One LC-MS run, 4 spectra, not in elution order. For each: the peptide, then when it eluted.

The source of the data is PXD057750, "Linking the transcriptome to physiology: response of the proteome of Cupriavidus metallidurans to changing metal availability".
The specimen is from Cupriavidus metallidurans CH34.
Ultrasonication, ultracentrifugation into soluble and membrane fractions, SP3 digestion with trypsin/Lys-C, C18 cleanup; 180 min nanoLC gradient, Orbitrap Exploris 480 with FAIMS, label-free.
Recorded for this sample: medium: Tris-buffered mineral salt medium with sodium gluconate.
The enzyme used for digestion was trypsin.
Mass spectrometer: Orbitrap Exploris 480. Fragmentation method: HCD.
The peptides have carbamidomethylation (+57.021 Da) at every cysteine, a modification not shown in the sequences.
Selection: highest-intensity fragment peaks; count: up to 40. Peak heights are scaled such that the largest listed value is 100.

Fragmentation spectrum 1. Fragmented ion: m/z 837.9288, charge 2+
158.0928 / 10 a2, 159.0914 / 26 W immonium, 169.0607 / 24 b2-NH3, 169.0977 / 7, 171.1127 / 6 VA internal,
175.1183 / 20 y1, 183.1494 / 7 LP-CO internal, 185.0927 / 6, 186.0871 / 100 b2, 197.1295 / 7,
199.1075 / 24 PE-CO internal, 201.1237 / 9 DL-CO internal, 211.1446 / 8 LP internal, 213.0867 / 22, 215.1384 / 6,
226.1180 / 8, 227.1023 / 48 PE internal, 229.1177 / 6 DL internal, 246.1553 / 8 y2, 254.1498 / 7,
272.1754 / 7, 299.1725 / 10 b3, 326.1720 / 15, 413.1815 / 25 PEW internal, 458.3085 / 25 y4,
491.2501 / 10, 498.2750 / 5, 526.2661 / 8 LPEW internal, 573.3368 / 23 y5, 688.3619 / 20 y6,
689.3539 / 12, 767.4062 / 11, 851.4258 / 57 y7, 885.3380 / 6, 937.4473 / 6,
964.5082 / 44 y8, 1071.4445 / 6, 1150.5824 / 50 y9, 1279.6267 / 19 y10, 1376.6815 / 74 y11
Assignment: ANLPEWLYDDLVAR
Chance of being right: 99%
Other candidates: none
RT: 141.0 min

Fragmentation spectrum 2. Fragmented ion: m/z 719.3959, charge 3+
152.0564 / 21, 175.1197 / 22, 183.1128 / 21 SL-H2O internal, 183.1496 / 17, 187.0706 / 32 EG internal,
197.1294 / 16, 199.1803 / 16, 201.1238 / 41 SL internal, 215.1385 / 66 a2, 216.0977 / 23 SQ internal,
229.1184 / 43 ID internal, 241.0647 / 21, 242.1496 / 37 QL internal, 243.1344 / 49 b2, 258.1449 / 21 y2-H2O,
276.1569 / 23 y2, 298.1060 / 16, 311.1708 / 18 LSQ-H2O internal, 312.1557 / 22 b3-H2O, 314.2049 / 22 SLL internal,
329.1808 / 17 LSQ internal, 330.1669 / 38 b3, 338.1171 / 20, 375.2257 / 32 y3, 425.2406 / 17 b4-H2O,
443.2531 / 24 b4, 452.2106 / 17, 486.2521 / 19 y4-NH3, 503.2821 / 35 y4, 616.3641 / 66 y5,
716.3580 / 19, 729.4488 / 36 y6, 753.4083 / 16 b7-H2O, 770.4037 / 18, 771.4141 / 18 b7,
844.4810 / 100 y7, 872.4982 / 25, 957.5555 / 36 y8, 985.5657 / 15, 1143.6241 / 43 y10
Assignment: LESLLSQLEGEIDILQVEK
Chance of being right: 99%
Other candidates: none
RT: 166.5 min

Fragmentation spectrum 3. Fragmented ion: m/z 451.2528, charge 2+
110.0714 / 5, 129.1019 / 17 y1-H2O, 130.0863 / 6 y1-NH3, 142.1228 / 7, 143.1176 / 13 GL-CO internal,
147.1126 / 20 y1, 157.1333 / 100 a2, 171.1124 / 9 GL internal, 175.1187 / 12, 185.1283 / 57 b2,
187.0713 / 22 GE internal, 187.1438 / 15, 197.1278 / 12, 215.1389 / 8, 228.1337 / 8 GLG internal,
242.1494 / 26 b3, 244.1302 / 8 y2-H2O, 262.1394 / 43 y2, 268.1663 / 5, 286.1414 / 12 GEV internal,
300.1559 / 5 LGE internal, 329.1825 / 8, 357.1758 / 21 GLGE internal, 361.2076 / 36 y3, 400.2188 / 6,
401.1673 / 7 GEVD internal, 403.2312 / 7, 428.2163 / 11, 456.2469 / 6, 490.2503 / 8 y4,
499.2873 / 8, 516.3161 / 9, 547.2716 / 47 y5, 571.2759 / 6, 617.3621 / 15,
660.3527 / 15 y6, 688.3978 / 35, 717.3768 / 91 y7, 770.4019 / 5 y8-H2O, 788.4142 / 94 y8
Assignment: IAGLGEVDK
Chance of being right: 99%
Other candidates: none
Probably co-isolated: LTATLVER, charge 2, m/z 451.77; its peaks: 175.1187 = y1, 215.1389 = b2, 403.2312 = y3, 516.3161 = y4, 617.3621 = y5, 688.3978 = y6
RT: 42.0 min

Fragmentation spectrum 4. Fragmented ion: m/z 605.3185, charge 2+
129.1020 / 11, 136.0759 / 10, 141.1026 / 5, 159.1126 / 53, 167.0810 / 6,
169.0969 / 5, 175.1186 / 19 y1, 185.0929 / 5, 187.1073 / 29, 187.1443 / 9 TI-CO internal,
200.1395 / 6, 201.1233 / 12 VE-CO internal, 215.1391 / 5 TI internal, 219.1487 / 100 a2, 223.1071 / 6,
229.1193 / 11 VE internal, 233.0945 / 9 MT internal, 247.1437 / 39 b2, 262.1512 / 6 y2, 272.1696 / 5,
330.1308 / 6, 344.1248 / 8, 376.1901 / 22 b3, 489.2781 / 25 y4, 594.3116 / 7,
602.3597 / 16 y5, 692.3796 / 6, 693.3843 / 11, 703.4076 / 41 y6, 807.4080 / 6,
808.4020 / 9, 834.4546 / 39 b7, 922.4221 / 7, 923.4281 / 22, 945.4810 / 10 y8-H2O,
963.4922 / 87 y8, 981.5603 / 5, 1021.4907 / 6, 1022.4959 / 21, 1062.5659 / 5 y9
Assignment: FVEMTIINSR
Chance of being right: 99%
Other candidates: none
RT: 78.7 min